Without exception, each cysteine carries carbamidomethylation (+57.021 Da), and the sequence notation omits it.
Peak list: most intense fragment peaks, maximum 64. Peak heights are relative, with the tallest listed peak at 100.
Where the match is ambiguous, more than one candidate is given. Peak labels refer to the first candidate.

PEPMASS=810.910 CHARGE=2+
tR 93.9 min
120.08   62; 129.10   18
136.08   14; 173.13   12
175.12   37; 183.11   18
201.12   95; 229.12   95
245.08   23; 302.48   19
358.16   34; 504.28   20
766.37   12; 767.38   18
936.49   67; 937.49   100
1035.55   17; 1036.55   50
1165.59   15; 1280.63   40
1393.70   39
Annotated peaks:
  175.12 y1
  504.28 y4
  766.37 y6
  936.49 y8
  1035.55 y9
  229.12 b2
  201.12 a2
  245.08 int. DE
  358.16 int. LDE
  120.08 imm(F)
Possible peptides: {"EVLDEVGLFDESIR": "highly likely, 90%"}
Modifications: none; Matched intensity: 57%; Bond coverage: 6 of 13; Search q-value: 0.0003

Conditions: In terms of species, the sample is from Microbacterium sp. The sample: strain: HG3. Peptides were produced with trypsin as the protease. Acquisition instrument: Q Exactive HF.